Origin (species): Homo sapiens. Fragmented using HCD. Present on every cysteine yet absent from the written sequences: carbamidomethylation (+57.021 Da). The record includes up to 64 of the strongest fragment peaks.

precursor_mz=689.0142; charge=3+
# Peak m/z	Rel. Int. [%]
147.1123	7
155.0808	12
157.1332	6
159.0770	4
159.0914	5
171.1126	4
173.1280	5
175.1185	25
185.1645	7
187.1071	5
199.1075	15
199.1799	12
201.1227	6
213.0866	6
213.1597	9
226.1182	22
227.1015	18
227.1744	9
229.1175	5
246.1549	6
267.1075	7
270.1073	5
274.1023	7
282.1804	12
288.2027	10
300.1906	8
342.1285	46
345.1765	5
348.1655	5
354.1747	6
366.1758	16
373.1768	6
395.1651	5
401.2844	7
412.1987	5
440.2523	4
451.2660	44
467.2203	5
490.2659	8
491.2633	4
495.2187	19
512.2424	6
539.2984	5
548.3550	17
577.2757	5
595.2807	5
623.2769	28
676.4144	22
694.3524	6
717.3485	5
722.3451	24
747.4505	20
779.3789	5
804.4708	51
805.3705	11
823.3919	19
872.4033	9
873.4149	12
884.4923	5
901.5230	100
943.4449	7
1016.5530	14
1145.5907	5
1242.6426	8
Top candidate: LDHEQVTPEDPGAQFLIR (confidence 99%)
Mods: none
Formula: C91H141N25O30
Theoretical neutral mass: 2064.0276 Da
Precursor mass error: -3.3 ppm
Cleavages seen: 16 of 17
Protein: SUMO-activating enzyme subunit 1 (SAE1, Q9UBE0)
Protein positions: 66-83
Species: Homo sapiens
Neutral mass: 2064.021 Da
What each peak is: internal PG at 155.0808 | internal TP-CO at 171.1126 | y1 at 175.1185 | internal TP at 199.1075 | internal LI-CO at 199.1799 | a2 at 201.1227 | internal DP at 213.0866 | internal PGA at 226.1182 | internal PE at 227.1015 | internal LI at 227.1744 | b2 at 229.1175 | internal HE at 267.1075 | internal DPG at 270.1073 | y2 at 288.2027 | internal PED at 342.1285 | b3-H2O at 348.1655 | internal PGAQ at 354.1747 | b3 at 366.1758 | internal HEQ at 395.1651 | y3 at 401.2844 | b7++ at 412.1987 | y8++ at 451.2660 | a4 at 467.2203 | b4 at 495.2187 | y4 at 548.3550 | a5 at 595.2807 | b5 at 623.2769 | y5 at 676.4144 | a6 at 694.3524 | b6 at 722.3451 | y6 at 747.4505 | y7 at 804.4708 | b7 at 823.3919 | y8-NH3 at 884.4923 | y8 at 901.5230 | y9 at 1016.5530 | y10 at 1145.5907 | y11 at 1242.6426